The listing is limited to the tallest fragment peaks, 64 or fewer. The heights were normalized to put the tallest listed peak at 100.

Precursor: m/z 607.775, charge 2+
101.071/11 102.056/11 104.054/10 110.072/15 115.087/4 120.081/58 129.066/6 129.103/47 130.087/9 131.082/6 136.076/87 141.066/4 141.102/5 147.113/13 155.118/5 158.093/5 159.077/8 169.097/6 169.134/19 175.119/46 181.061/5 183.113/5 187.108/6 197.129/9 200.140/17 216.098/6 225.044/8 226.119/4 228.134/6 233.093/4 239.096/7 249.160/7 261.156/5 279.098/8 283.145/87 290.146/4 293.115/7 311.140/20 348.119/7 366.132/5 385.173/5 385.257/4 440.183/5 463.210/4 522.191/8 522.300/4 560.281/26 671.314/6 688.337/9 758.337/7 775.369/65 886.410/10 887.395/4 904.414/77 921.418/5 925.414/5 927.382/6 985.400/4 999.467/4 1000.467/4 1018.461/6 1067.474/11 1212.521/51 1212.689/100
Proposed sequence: FYESQGNVDR
Confidence: confident
Alternatives: -
Modifications: none | Formula: C52H75N15O19 | Monoisotopic mass: 1213.5364 Da | Share of listed intensity explained: 55% | Bond coverage: 7 of 9 | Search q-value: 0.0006 | Protein: Pantothenate kinase subunit, putative (Tb11.02.5190, Q384T6) | Species: Trypanosoma brucei | Precursor neutral mass: 1213.535 Da | Residues the ladder does not order: G6-V8
What each peak is: 283.145 (a2) | 136.076 (Y immonium) | 904.414 (y8) | 775.369 (y7) | 120.081 (F immonium) | 175.119 (y1) | 560.281 (y5) | 311.140 (b2) | 102.056 (E immonium) | 101.071 (Q immonium) | 1067.474 (y9) | 886.410 (y8-H2O) | 688.337 (y6) | 758.337 (y7-NH3) | 293.115 (int(YE)) | 671.314 (y6-NH3) | 216.098 (int(SQ)) | 440.183 (b3) | 925.414 (b8) | 158.093 (y1-NH3) | 887.395 (y8-NH3) | 290.146 (y2)

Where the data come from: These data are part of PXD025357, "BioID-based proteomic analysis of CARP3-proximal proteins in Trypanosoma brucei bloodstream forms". Sample organism: Trypanosoma brucei. The sample: material: cells; time: bloodstream form. Digestion was done with trypsin. Spectrometer: Q Exactive. Note that fragments of known charge are reported as if singly charged.